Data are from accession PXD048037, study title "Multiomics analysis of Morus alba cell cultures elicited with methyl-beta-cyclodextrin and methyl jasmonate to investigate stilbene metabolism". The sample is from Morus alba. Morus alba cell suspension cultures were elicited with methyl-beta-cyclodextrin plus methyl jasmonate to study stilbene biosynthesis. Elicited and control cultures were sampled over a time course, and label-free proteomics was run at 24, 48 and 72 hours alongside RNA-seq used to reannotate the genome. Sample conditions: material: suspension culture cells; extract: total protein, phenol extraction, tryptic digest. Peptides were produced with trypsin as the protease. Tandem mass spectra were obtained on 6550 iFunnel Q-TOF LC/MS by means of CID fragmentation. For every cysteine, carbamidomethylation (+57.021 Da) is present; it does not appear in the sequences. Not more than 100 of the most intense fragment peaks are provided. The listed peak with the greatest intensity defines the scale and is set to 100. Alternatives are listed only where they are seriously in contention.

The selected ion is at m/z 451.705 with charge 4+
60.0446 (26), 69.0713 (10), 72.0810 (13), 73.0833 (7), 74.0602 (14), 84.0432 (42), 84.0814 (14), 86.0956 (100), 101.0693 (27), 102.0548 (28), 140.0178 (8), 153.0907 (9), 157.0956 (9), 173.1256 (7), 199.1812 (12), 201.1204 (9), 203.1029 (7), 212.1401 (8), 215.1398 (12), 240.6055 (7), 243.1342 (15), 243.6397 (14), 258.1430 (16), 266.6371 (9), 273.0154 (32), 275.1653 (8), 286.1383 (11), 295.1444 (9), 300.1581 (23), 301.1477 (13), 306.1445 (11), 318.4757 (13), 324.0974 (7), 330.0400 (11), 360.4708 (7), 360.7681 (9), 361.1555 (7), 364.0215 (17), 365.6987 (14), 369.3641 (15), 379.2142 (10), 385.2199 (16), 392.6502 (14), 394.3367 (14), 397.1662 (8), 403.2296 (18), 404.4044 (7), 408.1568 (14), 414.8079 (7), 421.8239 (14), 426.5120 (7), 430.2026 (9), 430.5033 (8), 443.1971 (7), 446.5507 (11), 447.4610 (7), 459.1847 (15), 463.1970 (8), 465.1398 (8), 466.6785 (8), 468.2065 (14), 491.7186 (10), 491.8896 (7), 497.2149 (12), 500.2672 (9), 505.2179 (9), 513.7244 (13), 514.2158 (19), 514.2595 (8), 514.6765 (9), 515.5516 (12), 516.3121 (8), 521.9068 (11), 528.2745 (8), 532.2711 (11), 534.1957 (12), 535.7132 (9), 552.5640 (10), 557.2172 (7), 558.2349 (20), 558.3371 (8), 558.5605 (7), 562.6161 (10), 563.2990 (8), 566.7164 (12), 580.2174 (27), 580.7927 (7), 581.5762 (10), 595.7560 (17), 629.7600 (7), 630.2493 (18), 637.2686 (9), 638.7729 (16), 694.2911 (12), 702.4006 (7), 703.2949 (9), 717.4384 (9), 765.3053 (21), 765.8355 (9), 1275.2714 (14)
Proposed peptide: LEGVESYDIDIEQQK and a calcium ion in place of two protons (+37.947 Da), position not fixed by the fragments
Probability correct: 0.90
From protein: Copper transport protein ATOX1 (L484_018316, W9QGD7)
Location: 27-41
Assignments: Imm-L/I (86.0956); Imm-E-18 (84.0432); Imm-E (102.0548); Imm-S (60.0446); b3 (300.1581); y3 (403.2296); y3-18 (385.2199); y10(2+) (638.7729); y2-17 (258.1430); b2 (243.1342); y1(2+) (74.0602); Imm-K-17 (84.0814); y8(2+) (513.7244); Imm-V (72.0810); a2 (215.1398); y11-18(2+) (694.2911); y4 (532.2711); internal EGV (286.1383); y11(2+) (703.2949); y4(2+) (266.6371); y8-17(2+) (505.2179); y4-18 (514.2595); y10-18(2+) (629.7600)